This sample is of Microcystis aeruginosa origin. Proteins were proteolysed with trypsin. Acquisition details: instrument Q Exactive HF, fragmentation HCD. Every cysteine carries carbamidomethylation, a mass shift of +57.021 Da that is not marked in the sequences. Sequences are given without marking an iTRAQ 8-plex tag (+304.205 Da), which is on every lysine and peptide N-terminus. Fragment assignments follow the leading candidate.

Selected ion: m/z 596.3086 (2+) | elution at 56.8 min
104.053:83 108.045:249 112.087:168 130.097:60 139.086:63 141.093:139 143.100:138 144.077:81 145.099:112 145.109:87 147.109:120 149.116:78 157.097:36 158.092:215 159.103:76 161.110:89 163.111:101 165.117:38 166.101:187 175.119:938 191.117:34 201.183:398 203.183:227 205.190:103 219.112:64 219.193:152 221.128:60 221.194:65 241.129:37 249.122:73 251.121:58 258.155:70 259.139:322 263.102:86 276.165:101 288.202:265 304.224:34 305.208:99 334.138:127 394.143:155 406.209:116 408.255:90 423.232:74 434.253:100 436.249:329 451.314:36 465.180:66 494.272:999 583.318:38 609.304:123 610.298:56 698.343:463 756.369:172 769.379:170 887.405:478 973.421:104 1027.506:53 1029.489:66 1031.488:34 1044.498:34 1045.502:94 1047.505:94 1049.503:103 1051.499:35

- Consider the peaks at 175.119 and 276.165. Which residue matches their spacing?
  The match is threonine (T): gap 101.046, residue mass 101.048.

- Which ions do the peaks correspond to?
  y1 +R 175.119 | y2 +T 276.165 | y3 +F 423.232 | y4 +A 494.272 | y5 +D 609.304 | y6 +F 756.369 | b1 +M 436.249 | b2 +F 583.318 | b3 +D 698.343 | b4 +A 769.379 | y1-NH3 158.092 | y2-H2O 258.155 | y2-NH3 259.139 | y3-NH3 406.209 | a1 408.255 | int. AF-CO 191.117 | int. AF 219.112 | int. FT-CO 221.128 | int. FT 249.122 | int. FD 263.102 | int. FDA 334.138 | imm. M 104.053 | imm. R-NH3 112.087

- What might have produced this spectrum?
  * MFDAFTR - 0.99

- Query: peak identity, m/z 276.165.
  mz=276.165; ion=y2; description=the last 2 residues (TR), charge 1+

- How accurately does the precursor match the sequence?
  Error -2.9 ppm vs. calculated m/z 596.3103.

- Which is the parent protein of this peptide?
  Phycocyanin beta subunit (cpcB1, B0JHB5), residues 1 to 7.